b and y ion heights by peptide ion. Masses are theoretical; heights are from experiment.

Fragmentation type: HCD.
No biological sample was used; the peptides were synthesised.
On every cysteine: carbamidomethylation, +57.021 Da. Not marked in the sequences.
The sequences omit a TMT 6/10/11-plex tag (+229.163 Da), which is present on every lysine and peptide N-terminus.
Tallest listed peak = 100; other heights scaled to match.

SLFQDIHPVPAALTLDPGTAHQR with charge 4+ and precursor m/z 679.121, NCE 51
175.119 <14> <y1>
220.622 <3> <y3^2>
303.178 <7> <y2>
317.202 <12> <b1>
383.701 <2> <y7^2>
430.286 <20> <b2>
440.236 <7> <y3>
511.274 <7> <y4>
535.795 <17> <b7^2>
577.355 <15> <b3>
584.322 <7> <b8^2>
612.321 <5> <y5>
633.856 <5> <b9^2>
669.343 <14> <y6>
705.413 <9> <b4>
717.901 <1> <b11^2>
766.395 <29> <y7>
820.440 <100> <b5>
822.447 <4> <y16^2>
933.524 <29> <b6>
1070.583 <5> <b7>

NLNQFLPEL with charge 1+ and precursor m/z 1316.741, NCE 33
344.213 <18> <b1>
358.197 <6> <y3>
457.297 <16> <b2>
471.281 <2> <y4>
571.340 <24> <b3>
699.399 <59> <b4>
846.467 <100> <b5>
959.551 <68> <b6>
1185.646 <4> <b8>

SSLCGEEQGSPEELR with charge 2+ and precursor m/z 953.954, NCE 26
175.119 <55> <y1>
288.203 <100> <y2>
317.202 <36> <b1>
404.234 <28> <b2>
417.246 <39> <y3>
517.318 <44> <b3>
643.341 <47> <y5>
677.349 <36> <b4>
730.373 <12> <y6>
734.370 <10> <b5>
787.394 <32> <y7>
863.413 <51> <b6>
915.453 <51> <y8>
992.456 <55> <b7>
1044.496 <41> <y9>
1120.514 <33> <b8>
1177.536 <17> <b9>
1230.560 <35> <y11>
1264.568 <64> <b10>
1390.590 <34> <y12>
1490.663 <25> <b12>
1503.674 <13> <y13>
1590.706 <24> <y14>
1619.706 <36> <b13>

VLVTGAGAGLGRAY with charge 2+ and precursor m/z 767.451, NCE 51
182.081 <14> <y1>
253.118 <8> <y2>
329.239 <100> <b1>
409.219 <5> <y3>
442.323 <41> <b2>
466.241 <4> <y4>
541.391 <13> <b3>
642.439 <4> <b4>
699.460 <9> <b5>
770.497 <3> <b6>
827.519 <5> <b7>

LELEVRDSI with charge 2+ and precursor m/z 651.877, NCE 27
219.134 <5> <y2>
343.254 <12> <b1>
472.297 <21> <b2>
485.300 <25> <b6^2>
542.814 <67> <b7^2>
585.381 <8> <b3>
586.330 <16> <b8^2>
589.330 <94> <y5>
714.424 <100> <b4>
813.492 <11> <b5>
831.457 <16> <y7>
960.500 <12> <y8>

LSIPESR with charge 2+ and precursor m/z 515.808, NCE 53
175.119 <58> <y1>
262.151 <77> <y2>
343.254 <55> <b1>
391.194 <2> <y3>
430.286 <100> <b2>
488.246 <17> <y4>
543.370 <20> <b3>
601.330 <2> <y5>
688.362 <4> <y6>

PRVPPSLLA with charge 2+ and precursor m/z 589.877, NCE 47
203.139 <32> <y2>
340.226 <75> <b4^2>
388.753 <56> <b5^2>
432.269 <100> <b6^2>
483.324 <63> <b2>
488.811 <14> <b7^2>
500.308 <5> <y5>
582.393 <29> <b3>
597.361 <41> <y6>
679.445 <8> <b4>
776.498 <5> <b5>
863.530 <90> <b6>
976.614 <12> <b7>

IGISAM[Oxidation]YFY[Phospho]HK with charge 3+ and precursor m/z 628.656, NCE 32
257.171 <59> <y2^2>
343.254 <16> <b1>
376.276 <100> <y1>
378.686 <56> <y3^2>
400.276 <6> <b2>
452.220 <73> <y4^2>
513.335 <100> <y2>
533.752 <60> <y5^2>
600.392 <24> <b4>
642.788 <4> <y7^2>
671.429 <57> <b5>
686.304 <4> <y8^2>
754.846 <5> <b10^2>
756.364 <52> <y3>
771.357 <4> <y10^2>
818.464 <48> <b6>
903.433 <24> <y4>
981.528 <24> <b7>
1066.496 <9> <y5>
1128.596 <7> <b8>
1371.626 <4> <b9>

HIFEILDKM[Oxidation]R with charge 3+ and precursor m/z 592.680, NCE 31
175.119 <39> <y1>
314.194 <3> <b3^2>
340.210 <100> <y3^2>
367.229 <33> <b1>
378.716 <31> <b4^2>
397.723 <5> <y4^2>
435.258 <20> <b5^2>
454.265 <5> <y5^2>
480.313 <26> <b2>
510.807 <32> <y6^2>
627.382 <13> <b3>
648.863 <15> <y8^2>
679.412 <7> <y3>
705.405 <27> <y9^2>
727.942 <24> <b8^2>
756.424 <60> <b4>
794.439 <6> <y4>
801.460 <27> <b9^2>
869.508 <18> <b5>
907.523 <3> <y5>
982.592 <7> <b6>
1097.619 <62> <b7>

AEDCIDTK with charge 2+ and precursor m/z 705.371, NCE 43
301.207 <32> <b1>
376.276 <84> <y1>
430.250 <33> <b2>
477.323 <100> <y2>
545.277 <85> <b3>
592.350 <26> <y3>
818.392 <18> <b5>
865.465 <28> <y5>
933.419 <57> <b6>